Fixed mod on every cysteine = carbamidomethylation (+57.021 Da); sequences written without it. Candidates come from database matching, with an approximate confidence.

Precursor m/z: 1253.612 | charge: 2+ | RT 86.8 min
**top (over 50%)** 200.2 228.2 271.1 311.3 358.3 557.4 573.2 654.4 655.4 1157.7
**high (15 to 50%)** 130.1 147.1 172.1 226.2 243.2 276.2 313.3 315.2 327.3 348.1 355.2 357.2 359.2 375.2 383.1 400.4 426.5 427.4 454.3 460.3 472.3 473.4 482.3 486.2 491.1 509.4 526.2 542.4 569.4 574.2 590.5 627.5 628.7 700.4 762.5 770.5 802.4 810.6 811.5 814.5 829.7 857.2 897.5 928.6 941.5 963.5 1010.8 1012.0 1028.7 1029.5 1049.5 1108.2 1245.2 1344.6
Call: QVM(+15.99)QSWADAEWFLNRPALAEK
Probability: 70%
Also possible: QVM(+15.99)QSWADAEWFLSRPPLAEK with an M+1 precursor (prob. 20%)
The evidence is split between these peptides.
Neutral mass: 2505.209 Da
Peak annotations (first sequence): y1 at 147.1; a2 at 200.2; b2 at 228.2; y2 at 276.2; b3-18 at 357.2; b3 at 375.2; y4 at 460.3; b5-17 at 573.2; b5-17 iso1 at 574.2; b5 at 590.5; y11 at 1344.6

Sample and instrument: The protein sample was treated with trypsin for digestion. Spectra were acquired on Orbitrap Fusion Lumos. The fragment scans are low resolution (about ±0.5 m/z).